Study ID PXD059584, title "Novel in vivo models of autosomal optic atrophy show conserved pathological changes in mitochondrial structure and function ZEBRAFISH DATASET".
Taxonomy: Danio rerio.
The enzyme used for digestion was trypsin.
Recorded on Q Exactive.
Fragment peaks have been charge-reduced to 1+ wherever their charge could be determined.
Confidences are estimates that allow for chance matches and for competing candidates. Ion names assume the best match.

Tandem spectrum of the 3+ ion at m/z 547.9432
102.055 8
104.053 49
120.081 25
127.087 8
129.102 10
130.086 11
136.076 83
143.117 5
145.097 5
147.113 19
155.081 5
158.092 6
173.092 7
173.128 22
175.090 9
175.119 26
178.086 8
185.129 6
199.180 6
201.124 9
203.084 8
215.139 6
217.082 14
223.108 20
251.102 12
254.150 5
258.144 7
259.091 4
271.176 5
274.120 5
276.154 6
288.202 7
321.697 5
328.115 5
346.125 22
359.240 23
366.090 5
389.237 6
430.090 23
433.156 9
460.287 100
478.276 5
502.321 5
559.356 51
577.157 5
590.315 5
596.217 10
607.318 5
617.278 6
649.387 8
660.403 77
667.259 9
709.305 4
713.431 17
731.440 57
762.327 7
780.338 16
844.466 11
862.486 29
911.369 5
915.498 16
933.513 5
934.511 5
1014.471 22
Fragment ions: 175.119 y1+ | 288.202 y2+ | 359.240 y3+ | 460.287 y4+ | 559.356 y5+ | 660.403 y6+ | 731.440 y7+ | 862.486 y8+ | 933.513 y9+ | 251.102 b2+ | 596.217 b5+ | 709.305 b6+ | 780.338 b7+ | 158.092 y1-NH3+ | 271.176 y2-NH3+ | 321.697 y6-H2O++ | 713.431 y7-H2O+ | 844.466 y8-H2O+ | 915.498 y9-H2O+ | 762.327 b7-H2O+ | 223.108 a2+ | 145.097 int AT-CO | 155.081 int AT-H2O | 173.092 int AT | 173.128 int TV-CO | 175.090 int AM-CO | 185.129 int IA | 201.124 int TV | 203.084 int AM | 217.082 int SE | 259.091 int EE | 274.120 int AMA | 328.115 int SEE-H2O | 346.125 int SEE | 433.156 int SSEE | 102.055 imm(E) | 104.053 imm(M) | 136.076 imm(Y) | 934.511 y9+ M+1
Plausible peptides:
1) YSSEEIAMATVTALR	99%
Mods: none; Theoretical neutral mass: 1640.8080 Da; Share of listed intensity explained: 78%; Bond coverage: 11 of 14; Source protein: Fructose-bisphosphate aldolase C-B (aldocb, Q8JH70); Protein positions: 244-258